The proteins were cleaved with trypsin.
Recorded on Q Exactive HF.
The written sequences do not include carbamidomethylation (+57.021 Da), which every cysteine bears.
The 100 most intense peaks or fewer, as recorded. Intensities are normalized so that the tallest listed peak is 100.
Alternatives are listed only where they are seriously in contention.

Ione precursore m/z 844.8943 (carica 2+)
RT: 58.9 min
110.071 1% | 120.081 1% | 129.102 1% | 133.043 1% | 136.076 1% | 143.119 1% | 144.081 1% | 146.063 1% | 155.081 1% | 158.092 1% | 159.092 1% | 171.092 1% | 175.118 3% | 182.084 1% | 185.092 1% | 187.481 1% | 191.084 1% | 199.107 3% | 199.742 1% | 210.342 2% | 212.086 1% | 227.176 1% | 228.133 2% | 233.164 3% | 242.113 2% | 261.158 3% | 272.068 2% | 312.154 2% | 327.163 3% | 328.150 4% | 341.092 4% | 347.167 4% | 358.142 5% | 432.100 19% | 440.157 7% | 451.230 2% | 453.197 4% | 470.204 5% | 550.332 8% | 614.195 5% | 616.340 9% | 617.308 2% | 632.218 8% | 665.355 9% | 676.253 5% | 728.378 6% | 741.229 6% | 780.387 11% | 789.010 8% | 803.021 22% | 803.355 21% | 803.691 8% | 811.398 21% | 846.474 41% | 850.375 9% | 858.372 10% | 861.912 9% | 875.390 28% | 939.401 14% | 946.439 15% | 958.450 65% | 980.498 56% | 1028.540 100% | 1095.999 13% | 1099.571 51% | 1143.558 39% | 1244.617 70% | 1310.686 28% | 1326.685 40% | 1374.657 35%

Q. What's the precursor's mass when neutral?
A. Take the m/z, subtract 1.00728, multiply what remains by 2, and you get 1687.774 Da.

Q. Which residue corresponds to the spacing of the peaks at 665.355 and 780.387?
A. The residue mass of aspartate (D) is 115.027, which matches the gap of 115.032.

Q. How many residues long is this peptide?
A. It contains 14 residues.

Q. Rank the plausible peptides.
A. MSPETYSLDDIVYR
Probability correct: 99%

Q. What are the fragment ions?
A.
175.118 → y1
550.332 → y4
665.355 → y5
780.387 → y6
980.498 → y8
1143.558 → y9
1244.617 → y10
158.092 → y1-NH3
191.084 → a2
328.150 → internal PET
136.076 → Imm-Y

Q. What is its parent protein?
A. threonine synthase (CHLRE_10g451900v5, A8HZZ1), residues 60 to 73.